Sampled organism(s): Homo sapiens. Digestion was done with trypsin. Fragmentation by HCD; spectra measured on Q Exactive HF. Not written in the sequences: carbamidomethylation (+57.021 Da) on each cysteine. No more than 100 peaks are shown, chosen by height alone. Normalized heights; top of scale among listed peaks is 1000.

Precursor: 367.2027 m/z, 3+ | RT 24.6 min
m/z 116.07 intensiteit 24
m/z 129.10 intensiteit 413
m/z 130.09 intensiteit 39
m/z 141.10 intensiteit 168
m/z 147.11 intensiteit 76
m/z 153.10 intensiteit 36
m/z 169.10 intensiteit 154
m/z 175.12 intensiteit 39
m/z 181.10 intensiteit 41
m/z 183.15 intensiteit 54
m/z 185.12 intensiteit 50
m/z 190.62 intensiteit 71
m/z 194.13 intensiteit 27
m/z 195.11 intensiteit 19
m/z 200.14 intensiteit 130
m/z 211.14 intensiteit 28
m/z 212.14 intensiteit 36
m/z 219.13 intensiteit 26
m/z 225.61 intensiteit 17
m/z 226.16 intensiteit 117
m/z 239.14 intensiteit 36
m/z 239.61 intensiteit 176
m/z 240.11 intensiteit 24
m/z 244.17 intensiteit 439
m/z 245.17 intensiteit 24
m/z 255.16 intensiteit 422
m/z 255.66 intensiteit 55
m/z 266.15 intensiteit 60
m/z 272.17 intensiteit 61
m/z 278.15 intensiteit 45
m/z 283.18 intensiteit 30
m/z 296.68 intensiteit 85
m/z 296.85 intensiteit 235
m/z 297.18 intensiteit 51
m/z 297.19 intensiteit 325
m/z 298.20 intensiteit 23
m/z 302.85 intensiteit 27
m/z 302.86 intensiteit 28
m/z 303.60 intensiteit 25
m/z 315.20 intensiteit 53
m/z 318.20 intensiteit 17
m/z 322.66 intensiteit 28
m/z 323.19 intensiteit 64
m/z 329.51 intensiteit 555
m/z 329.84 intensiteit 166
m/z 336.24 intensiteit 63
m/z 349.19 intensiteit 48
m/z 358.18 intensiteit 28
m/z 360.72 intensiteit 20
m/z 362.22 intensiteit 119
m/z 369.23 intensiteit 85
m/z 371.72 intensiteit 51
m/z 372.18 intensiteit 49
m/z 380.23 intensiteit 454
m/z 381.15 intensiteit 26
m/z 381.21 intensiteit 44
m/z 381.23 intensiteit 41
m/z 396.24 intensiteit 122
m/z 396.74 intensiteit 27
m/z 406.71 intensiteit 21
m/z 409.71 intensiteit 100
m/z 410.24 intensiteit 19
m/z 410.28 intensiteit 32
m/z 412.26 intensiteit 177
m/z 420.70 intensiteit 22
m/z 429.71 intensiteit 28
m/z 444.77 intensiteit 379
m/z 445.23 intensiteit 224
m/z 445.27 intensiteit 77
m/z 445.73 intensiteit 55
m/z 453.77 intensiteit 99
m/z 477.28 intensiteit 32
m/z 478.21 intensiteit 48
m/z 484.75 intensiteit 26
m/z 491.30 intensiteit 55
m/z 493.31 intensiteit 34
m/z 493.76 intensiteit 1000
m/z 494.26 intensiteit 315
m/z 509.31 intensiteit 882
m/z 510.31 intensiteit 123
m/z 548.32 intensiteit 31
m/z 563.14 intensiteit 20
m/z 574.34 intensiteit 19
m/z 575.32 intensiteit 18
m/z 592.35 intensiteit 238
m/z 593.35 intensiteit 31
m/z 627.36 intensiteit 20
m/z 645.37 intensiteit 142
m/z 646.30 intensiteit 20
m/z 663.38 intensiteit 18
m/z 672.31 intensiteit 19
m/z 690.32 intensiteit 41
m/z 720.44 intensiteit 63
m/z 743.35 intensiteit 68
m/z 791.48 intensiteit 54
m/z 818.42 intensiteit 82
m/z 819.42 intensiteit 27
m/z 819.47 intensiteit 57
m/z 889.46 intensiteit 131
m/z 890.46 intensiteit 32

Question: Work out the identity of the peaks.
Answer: 129.10 is y1-H2O, 130.09 is y1-NH3, 141.10 is int(PA-CO), 147.11 is y1, 169.10 is int(PA), 183.15 is a2, 195.11 is int(PP), 200.14 is int(AK), 211.14 is b2, 226.16 is y2-H2O, 244.17 is y2, 245.17 is y2+i, 255.16 is y5(2+), 255.66 is y5(2+)+i, 266.15 is int(PPA), 296.68 is y6-H3PO4(2+), 297.19 is y3-H2O, 298.20 is y3-H2O+i, 315.20 is y3, 329.51 is y9(3+), 329.84 is y9(3+)+i, 360.72 is y7-H3PO4(2+), 381.15 is int(AKT[+79.9663]), 396.24 is y8-H3PO4(2+), 396.74 is y8-H3PO4(2+)+i, 409.71 is y7(2+), 410.28 is b4, 412.26 is y4, 444.77 is y9-H3PO4(2+), 445.23 is y8(2+), 445.27 is y9-H3PO4(2+)+i, 445.73 is y8(2+)+i, 478.21 is int(PAKT[+79.9663]), 484.75 is y9-H2O(2+), 493.31 is b5-H3PO4, 493.76 is y9(2+), 494.26 is y9(2+)+i, 509.31 is y5, 510.31 is y5+i, 592.35 is y6-H3PO4, 593.35 is y6-H3PO4+i, 672.31 is y6-H2O, 690.32 is y6, 720.44 is y7-H3PO4, 791.48 is y8-H3PO4, 818.42 is y7, 819.42 is y7+i, 889.46 is y8, 890.46 is y8+i

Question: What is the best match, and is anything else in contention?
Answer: IPAKT[+79.9663]PPAPK 99%